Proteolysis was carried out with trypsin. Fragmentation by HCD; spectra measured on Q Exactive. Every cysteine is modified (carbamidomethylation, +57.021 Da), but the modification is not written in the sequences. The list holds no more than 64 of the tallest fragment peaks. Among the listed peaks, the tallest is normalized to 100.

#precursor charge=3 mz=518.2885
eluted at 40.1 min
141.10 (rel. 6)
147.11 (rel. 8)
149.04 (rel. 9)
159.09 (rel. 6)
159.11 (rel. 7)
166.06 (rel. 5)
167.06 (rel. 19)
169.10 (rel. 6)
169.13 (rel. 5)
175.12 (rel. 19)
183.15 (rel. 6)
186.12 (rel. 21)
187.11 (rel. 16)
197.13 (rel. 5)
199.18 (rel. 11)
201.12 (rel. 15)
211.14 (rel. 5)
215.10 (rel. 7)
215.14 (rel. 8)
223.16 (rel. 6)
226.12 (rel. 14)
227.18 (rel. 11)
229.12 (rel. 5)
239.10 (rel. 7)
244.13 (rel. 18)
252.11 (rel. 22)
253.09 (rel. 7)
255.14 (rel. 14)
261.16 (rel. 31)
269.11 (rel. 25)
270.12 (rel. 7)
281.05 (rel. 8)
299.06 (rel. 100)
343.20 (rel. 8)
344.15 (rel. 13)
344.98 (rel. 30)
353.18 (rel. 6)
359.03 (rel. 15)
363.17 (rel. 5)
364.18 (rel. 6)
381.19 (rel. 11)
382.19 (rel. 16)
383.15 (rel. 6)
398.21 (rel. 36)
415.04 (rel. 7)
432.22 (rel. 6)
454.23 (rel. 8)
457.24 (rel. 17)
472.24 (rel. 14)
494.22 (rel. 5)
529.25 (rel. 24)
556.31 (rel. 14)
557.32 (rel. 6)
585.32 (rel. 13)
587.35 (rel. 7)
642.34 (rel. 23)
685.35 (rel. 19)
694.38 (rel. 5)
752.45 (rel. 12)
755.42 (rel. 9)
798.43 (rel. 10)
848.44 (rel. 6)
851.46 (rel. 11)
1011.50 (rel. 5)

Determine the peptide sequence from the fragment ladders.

Precursor (3+) at m/z 518.2885: neutral mass 1551.844 Da.

y series, C-terminal residue first, counted from water plus a proton (19.018):
y1 147.11: +128.09 = K
y2 261.16: +114.05 = N
y3 398.21: +137.05 = H
y4 529.25: +131.04 = M
y5 642.34: +113.09 = L/I
y6 755.42: +113.08 = L/I
How far from the last y ion to MH+? 797.43 = an open gap

From a start of one proton (1.007), the b ions read from the N-terminal end:
b ion 457.24: +456.23 = an open gap
b ion 556.31: +99.07 = V
b ion 685.35: +129.04 = E
b ion 798.43: +113.08 = L/I

Result: [456.23]VELLLMHNK, incomplete where a mass is shown. Each L may be isoleucine.

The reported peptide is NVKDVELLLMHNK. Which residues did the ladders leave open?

456.23 = NVKD (calculated 456.233)
The whole peptide comes to 1551.844 Da, against 1551.844 measured.

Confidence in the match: 99%
Identified fragments:
- y1, 147.11
- a2, 186.12
- y2-NH3, 244.13
- y2, 261.16
- int VKD, 343.20
- int DVE, 344.15
- y3-NH3, 381.19
- int LMH, 382.19
- int MHN, 383.15
- y3, 398.21
- b4, 457.24
- int KDVE, 472.24
- y4, 529.25
- b5, 556.31
- y5, 642.34
- b6, 685.35
- y6, 755.42
- b7, 798.43